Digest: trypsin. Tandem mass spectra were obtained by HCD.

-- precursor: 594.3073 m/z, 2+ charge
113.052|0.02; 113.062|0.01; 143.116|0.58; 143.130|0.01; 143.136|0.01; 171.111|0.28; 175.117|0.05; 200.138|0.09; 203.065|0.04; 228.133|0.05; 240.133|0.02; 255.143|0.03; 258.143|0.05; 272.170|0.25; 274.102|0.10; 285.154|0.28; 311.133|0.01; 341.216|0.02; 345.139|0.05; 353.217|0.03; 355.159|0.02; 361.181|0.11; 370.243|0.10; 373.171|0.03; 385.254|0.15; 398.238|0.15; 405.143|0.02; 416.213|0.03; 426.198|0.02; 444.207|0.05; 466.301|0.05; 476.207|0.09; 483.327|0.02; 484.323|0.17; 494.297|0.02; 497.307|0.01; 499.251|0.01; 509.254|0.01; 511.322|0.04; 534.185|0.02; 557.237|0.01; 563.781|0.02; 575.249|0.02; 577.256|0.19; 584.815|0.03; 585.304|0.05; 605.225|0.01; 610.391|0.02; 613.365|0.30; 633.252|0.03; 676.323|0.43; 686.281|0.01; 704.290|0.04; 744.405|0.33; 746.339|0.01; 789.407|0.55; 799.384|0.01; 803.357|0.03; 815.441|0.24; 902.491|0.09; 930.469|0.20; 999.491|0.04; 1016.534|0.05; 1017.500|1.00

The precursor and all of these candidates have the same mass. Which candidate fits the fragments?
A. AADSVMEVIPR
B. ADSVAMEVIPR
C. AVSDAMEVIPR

C. The b and y ions that match come to 11 for A, 13 for B and 17 for C.

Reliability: almost certain, 99%
Fragment matches:
1017.500,y9
143.116,a2
744.405,y6
613.365,y5
171.111,b2
272.170,y2
815.441,y7
930.469,y8
484.323,y4
385.254,y3
274.102,int(SDA)
175.117,y1
444.207,b5
585.304,precursor-H2O 2+
258.143,b3
999.491,y9-H2O
203.065,int(SD)
704.290,b7
373.171,b4
803.357,b8
255.143,y2-NH3
416.213,a5
426.198,b5-H2O
355.159,b4-H2O
575.249,b6
405.143,int(SDAM)
240.133,b3-H2O
509.254,y9 2+
686.281,b7-H2O
557.237,b6-H2O